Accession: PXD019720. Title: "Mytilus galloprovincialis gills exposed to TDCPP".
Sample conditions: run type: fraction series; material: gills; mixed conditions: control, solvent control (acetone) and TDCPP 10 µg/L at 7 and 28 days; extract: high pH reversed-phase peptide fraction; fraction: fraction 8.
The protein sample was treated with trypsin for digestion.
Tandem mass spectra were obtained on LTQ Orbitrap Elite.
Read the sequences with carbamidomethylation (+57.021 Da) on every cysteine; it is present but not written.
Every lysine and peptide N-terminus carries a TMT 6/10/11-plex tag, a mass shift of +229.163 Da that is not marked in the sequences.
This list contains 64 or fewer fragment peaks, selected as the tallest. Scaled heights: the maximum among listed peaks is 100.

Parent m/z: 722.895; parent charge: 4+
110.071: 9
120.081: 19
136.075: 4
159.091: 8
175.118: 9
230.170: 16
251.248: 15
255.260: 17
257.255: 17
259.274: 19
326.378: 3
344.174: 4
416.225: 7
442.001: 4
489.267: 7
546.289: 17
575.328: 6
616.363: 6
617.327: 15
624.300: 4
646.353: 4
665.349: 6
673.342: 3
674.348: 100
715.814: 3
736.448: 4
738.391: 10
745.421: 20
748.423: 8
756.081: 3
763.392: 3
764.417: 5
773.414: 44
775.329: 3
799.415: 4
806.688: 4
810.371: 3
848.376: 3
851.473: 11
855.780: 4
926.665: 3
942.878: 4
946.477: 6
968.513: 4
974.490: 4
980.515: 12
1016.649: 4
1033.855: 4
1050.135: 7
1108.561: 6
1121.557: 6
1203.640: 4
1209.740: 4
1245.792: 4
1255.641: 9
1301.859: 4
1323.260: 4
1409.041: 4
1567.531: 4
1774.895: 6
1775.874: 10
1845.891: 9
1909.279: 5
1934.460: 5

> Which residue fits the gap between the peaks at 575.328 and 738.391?
Peak-to-peak difference 163.063; matches tyrosine (Y), residue mass 163.063.

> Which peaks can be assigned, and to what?
175.12 y1 +R; 575.33 y4 +ITW; 738.39 y5 +Y; 851.47 y6 +L; 980.52 y7 +E; 1255.64 y9 +FQ; 489.27 b3 +GMA; 546.29 b4 +G; 617.33 b5 +A; 674.35 b6 +G; 773.41 b7 +V; 344.17 y2-17; 646.35 a6; 745.42 a7; 120.08 imm(F); 136.08 imm(Y); 159.09 imm(W); 230.17 tag ion

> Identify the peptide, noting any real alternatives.
GMAGAGVLAGFDKFQELYITWR
Probability correct: 0.99
Other possibilities: none

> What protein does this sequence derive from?
ADP/ATP translocase (MGAL_10B012675, A0A8B6GV47), residues 277 to 298.

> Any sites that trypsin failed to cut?
The sequence shows 1: after K13.